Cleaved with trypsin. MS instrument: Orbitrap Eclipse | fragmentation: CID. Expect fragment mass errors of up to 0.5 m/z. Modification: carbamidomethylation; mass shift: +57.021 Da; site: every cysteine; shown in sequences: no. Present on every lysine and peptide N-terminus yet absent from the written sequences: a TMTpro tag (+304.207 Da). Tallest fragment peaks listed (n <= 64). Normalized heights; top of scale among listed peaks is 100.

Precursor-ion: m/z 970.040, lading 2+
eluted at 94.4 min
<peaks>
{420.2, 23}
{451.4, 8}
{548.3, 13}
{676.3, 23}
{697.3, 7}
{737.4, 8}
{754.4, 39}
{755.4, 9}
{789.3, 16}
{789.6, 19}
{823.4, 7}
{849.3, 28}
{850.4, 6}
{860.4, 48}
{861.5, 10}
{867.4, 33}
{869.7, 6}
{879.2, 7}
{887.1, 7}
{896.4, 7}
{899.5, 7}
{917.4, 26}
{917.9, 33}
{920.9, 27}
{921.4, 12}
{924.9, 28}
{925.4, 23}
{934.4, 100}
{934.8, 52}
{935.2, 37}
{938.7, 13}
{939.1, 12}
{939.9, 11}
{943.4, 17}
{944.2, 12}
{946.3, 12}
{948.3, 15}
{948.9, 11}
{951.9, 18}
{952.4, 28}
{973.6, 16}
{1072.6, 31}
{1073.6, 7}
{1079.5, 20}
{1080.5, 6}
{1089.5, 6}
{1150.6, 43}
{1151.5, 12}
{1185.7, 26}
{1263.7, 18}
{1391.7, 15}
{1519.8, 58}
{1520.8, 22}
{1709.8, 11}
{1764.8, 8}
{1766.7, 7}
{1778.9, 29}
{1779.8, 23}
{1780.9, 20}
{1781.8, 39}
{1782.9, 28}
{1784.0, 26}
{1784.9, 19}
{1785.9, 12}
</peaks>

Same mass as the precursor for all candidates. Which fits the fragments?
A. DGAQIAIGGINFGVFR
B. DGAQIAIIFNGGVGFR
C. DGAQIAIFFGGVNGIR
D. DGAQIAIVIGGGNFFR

D: DGAQIAIVIGGGNFFR. Matched fragment ions of the b and y series: 12 for A, 12 for B, 12 for C and 17 for D.

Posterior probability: 99%
Fragment assignments: b(1) = 420.2; y(3)-H2O = 451.4; b(3) = 548.3; b(4) = 676.3; y(6) = 697.3; y(7)-NH3 = 737.4; y(7) = 754.4; y(7) iso1 = 755.4; b(5) = 789.6; b(6) = 860.4; b(6) iso1 = 861.5; y(8) = 867.4; b(7) = 973.6; b(8) = 1072.6; b(8) iso1 = 1073.6; y(10) = 1079.5; y(10) iso1 = 1080.5; y(11) = 1150.6; y(11) iso1 = 1151.5; b(9) = 1185.7; y(12) = 1263.7; y(13) = 1391.7; y(15) = 1519.8; y(15) iso1 = 1520.8; b(15) = 1764.8